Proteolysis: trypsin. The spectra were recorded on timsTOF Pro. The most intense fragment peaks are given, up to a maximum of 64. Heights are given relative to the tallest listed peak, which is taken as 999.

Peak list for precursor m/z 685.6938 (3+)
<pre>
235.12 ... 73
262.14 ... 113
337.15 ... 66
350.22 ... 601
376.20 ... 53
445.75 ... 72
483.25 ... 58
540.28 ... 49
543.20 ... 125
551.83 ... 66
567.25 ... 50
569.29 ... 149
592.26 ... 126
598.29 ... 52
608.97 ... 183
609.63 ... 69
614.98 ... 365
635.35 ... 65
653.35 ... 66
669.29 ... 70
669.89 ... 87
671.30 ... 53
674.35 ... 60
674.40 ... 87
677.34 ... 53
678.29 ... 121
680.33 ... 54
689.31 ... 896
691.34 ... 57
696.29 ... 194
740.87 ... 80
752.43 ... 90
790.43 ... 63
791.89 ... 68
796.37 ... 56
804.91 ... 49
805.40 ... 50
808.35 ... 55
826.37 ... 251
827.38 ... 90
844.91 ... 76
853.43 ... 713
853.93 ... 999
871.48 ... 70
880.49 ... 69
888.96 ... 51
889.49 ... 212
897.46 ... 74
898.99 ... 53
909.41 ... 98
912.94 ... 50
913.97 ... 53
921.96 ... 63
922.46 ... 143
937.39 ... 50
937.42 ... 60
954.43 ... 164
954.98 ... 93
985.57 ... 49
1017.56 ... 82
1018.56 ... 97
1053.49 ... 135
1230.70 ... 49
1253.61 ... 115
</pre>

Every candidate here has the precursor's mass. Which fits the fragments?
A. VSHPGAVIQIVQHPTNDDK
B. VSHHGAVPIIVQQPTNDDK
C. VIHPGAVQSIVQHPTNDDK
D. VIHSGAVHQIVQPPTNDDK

Selected: C, VIHPGAVQSIVQHPTNDDK. Totals of matched b and y ions: 9 for A, 5 for B, 17 for C and 9 for D.

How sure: 0.99
Peaks accounted for: y(16)++ 13C at 853.93; y(6) at 689.31; y(16)++ at 853.43; b(3) at 350.22; y(17)+++ at 614.98; y(7) at 826.37; b(9) at 889.49; y(8) at 954.43; y(16)+++ at 569.29; y(9) at 1053.49; y(5) at 592.26; internal PTNDD at 543.20; y(11) at 1253.61; y(2) at 262.14; b(18)++ at 954.98; b(7) at 674.40; y(13)++ at 740.87; y(16)-NH3++ at 844.91; b(17)++ at 897.46; internal HP at 235.12; b(9)-H2O at 871.48; y(17)++ at 921.96; y(12)++ at 691.34; y(7)-H2O at 808.35; y(6)-H2O at 671.30; b(17)-NH3++ at 888.96; y(17)-H2O++ at 912.94; y(8)-NH3 at 937.39; y(15)++ at 804.91; internal PGAVQS at 540.28